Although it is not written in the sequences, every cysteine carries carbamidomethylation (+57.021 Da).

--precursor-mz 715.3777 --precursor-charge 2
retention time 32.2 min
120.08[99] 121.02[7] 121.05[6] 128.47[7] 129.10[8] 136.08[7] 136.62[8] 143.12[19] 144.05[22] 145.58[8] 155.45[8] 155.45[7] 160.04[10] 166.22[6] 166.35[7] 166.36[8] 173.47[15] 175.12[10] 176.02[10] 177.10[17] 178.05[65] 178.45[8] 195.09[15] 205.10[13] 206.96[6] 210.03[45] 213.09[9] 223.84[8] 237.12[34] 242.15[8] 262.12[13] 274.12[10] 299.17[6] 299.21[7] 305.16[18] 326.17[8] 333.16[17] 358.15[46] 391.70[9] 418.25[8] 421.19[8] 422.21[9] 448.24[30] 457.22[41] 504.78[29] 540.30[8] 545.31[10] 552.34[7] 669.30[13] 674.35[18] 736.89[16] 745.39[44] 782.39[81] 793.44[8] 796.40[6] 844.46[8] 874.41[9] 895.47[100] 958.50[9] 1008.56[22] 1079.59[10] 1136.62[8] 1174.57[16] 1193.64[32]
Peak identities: 120.08 -> Imm-F; 136.08 -> Imm-Y; 177.10 -> internal-GF-CO; 195.09 -> b2+; 205.10 -> internal-GF; 213.09 -> internal-PD; 237.12 -> y2+; 242.15 -> internal-LAG; 262.12 -> internal-GGF; 299.17 -> internal-LAGG; 326.17 -> internal-PDI; 333.16 -> y4-H2O+; 358.15 -> b3+; 391.70 -> b7++; 422.21 -> y5+; 448.24 -> b8++; 457.22 -> b4+; 504.78 -> b9++; 540.30 -> b10++; 552.34 -> internal-PDIIL; 669.30 -> b6+; 782.39 -> b7+; 895.47 -> b8+; 1008.56 -> b9+; 1079.59 -> b10+; 1136.62 -> b11+; 1193.64 -> b12+
Match: GHYVPDIILAGGFA (prob. 0.99)
Elemental formula: C68H100N16O18 | Calculated monoisotopic mass: 1428.7402 Da | Mass error: +0.5 ppm | Cleavages seen: 10 of 13 | Protein: Glutamate synthase (NADPH) large chain (KsCSTR_24380, Q1Q3W5) | Protein positions: 368-381 | Organism: Kuenenia stuttgartiensis | Observed mass: 1428.741 Da | Order not shown by the fragments: G1-H2, P5-D6, F13-A14

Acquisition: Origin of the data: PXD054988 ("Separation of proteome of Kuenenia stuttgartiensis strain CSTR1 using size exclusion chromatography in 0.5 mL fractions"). Organism: Candidatus Kuenenia stuttgartensis. Proteolysis: trypsin. Acquisition: HCD on Orbitrap Fusion.